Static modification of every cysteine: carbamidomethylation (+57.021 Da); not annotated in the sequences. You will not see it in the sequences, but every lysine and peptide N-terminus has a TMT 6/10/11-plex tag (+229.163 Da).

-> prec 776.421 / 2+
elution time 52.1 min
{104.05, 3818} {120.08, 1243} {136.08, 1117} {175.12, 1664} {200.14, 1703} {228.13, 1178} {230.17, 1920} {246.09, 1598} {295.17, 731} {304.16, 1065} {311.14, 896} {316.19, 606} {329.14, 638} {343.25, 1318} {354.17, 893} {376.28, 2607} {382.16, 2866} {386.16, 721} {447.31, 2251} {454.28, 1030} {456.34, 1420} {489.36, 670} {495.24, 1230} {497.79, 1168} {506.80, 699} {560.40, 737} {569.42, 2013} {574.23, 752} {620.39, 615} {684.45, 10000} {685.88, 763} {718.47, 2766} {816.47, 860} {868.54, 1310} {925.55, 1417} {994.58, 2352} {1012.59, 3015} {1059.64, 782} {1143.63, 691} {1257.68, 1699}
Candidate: IILDPSGSMNIY (high, 99%)
Modified residues: only the fixed ones; Chemical formula: C67[13C]4H115N14[15N]O21S; Backbone bonds with an ion: 9 of 11; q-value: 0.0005; Measured neutral mass: 1550.827 Da; Residues whose order the peaks leave open: P5-S6, I11-Y12
Ion assignments:
- y2+, 295.17
- b1+, 343.25
- b2+, 456.34
- b3+, 569.42
- b4+, 684.45
- b6+, 868.54
- b7+, 925.55
- b8+, 1012.59
- b9+, 1143.63
- b10+, 1257.68
- b8-H2O+, 994.58
- NI-CO internal, 200.14
- NI internal, 228.13
- MN internal, 246.09
- PSGSMN internal, 574.23
- imm M, 104.05
- imm Y, 136.08
- tag ion, 230.17

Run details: In terms of species, the sample is from Rattus norvegicus. Experimental condition: material: adenohypophysis; multiplexed conditions: negative control and GnRH (gonadorelin) treated. Proteolysis was carried out with trypsin. The mass spectrometer used was Q Exactive HF, with HCD as the fragmentation method.